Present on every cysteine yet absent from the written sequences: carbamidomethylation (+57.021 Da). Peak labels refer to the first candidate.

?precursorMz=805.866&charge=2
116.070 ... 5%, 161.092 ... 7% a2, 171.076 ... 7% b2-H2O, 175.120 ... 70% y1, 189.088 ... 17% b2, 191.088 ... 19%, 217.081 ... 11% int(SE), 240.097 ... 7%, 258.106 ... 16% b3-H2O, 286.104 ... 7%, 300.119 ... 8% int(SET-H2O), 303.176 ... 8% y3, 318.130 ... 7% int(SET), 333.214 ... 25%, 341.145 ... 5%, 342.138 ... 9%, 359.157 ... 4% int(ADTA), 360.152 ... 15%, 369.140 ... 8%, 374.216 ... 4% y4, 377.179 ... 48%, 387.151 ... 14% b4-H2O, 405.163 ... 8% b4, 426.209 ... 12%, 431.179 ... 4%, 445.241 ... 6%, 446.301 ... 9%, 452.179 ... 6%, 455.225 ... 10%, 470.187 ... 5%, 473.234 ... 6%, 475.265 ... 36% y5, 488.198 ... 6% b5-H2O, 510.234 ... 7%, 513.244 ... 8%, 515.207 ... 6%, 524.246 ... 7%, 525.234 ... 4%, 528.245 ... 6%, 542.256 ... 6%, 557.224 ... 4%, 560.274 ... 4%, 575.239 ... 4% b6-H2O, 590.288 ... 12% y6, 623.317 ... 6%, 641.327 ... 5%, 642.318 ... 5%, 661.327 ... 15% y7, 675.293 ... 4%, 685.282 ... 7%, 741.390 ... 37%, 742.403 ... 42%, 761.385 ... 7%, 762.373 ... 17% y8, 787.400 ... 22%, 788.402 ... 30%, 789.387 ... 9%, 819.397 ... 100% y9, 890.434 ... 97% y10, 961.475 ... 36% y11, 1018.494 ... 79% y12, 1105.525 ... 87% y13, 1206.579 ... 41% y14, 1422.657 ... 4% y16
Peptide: TSSETSGAAGTADTAGAR
Posterior probability: 0.99
PTMs: none
Elemental formula: C61H103N21O30
Explained intensity: 62%
Bonds covered: 14 of 17
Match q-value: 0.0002
From protein: NAD kinase (ppnK, A0ABY3Z961)
Order not fixed by the main ion series: T1-S2, S3-E4, G16-A17

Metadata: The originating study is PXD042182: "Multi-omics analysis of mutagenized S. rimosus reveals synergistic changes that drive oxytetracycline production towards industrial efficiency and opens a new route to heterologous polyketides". The sample derives from Streptomyces rimosus subsp. rimosus. Conditions of this sample: material: cells. The digest was prepared with trypsin. Acquired on Q Exactive HF. Note that fragments of known charge are reported as if singly charged.